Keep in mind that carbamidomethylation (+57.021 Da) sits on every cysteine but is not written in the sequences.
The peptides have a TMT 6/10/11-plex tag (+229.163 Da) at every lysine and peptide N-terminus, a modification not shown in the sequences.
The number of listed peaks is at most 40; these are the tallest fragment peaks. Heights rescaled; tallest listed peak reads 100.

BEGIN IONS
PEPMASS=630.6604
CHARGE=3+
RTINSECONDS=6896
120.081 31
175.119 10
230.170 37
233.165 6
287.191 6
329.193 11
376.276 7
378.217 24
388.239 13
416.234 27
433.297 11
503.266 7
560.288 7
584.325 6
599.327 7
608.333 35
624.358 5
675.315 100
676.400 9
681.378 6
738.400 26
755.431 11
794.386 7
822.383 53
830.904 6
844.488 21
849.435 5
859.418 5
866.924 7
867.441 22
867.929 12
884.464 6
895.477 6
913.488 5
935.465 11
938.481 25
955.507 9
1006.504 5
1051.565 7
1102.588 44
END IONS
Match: SGEGDFLAEGGGVRGPR
Confidence in the match: 0.99
Mods: only the fixed ones | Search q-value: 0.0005 | Species: Homo sapiens
Fragment assignments:
175.119,y1
329.193,y3
755.431,y8
378.217,y8²⁺
884.464,y9
955.507,y10
608.333,y12²⁺
503.266,b3
560.288,b4
675.315,b5
822.383,b6
935.465,b7
1006.504,b8
624.358,y6-NH3
681.378,y7-NH3
738.400,y8-NH3
867.441,y9-NH3
938.481,y10-NH3
1051.565,y11-NH3
599.327,y12-H2O²⁺
794.386,a6
120.081,F immonium
230.170,intact tag

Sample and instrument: Material from Homo sapiens was analysed. The sample: material: lung tissue; clinical group: never-smoker lung adenocarcinoma without EGFR or ALK alteration; extract: tryptic peptides, high-pH reversed-phase fraction, global proteome; fraction: 20. Enzymatic digestion was performed using trypsin. Peptides were fragmented with HCD and the spectra were recorded on Q Exactive.